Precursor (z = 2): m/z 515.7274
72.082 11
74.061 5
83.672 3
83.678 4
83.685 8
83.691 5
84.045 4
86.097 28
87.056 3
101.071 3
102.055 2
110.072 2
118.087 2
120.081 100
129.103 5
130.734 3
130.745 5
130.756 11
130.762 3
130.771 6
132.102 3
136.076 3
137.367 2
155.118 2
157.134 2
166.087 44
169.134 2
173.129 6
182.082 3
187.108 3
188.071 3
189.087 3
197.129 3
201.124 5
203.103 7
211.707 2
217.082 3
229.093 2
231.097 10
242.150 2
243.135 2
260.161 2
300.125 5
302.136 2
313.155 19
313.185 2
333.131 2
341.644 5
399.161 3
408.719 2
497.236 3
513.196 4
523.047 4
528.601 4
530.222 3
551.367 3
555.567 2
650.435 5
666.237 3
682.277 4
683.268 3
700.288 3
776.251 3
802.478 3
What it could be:
- TEANNSTFF	secure, 99%
Modified residues: none
Molecular formula: C45H63N11O17
Calculated mass: 1029.4403 Da
Share of listed intensity explained: 51%
Cleavages seen: 5 of 8
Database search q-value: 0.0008
Observed mass: 1029.440 Da
Order taken from the database: T1-E2, S6-T7
Labelled peaks: {"y(1)": 166.09, "y(2)": 313.16, "b(2)": 231.10, "b(3)": 302.14, "b(5)": 530.22, "b(5)-NH3": 513.20, "b(7)-H2O": 700.29, "a(1)": 74.06, "a(2)": 203.10, "internal-ST": 189.09, "internal-NN": 229.09, "immonium E-H2O": 84.05, "immonium N": 87.06, "immonium E": 102.06, "immonium F": 120.08}

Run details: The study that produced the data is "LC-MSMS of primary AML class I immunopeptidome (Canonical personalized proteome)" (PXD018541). The biological material was derived from Homo sapiens. Sample conditions: material: xenograft tumor from NSG mouse; clinical group: acute myeloid leukemia; extract: MHC class I peptides. The spectra come from peptides that were not subjected to protease digestion. The data come from Q Exactive HF.